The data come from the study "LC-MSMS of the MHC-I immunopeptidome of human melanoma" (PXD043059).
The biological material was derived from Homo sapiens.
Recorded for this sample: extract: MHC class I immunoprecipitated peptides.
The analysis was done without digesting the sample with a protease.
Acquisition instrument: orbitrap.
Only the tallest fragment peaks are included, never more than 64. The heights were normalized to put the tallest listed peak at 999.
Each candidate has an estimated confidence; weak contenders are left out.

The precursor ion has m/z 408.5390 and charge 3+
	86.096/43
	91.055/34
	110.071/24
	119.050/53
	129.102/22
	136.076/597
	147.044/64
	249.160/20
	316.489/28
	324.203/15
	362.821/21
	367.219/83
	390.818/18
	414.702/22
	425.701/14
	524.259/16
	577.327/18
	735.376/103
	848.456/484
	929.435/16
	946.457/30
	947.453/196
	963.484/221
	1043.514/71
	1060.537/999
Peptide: YPDDRTSRTL
Estimated confidence: secure
Molecular formula: C51H82N16O19; Monoisotopic mass: 1222.5942 Da; Mass error: +0.8 ppm; Cleavages seen: 5 of 9; Protein match: Ras GTPase-activating protein nGAP (RASAL2, Q9UJF2); Organism: Homo sapiens; Observed mass: 1222.595 Da; Order not fixed by the main ion series: T6-L10
Explained peaks: 577.33: y5, 367.22: y6^2+ +R, 848.46: y7 +D, 963.48: y8 +D, 1060.54: y9 +P, 946.46: y8-NH3, 1043.51: y9-NH3, 86.10: immonium L/I, 136.08: immonium Y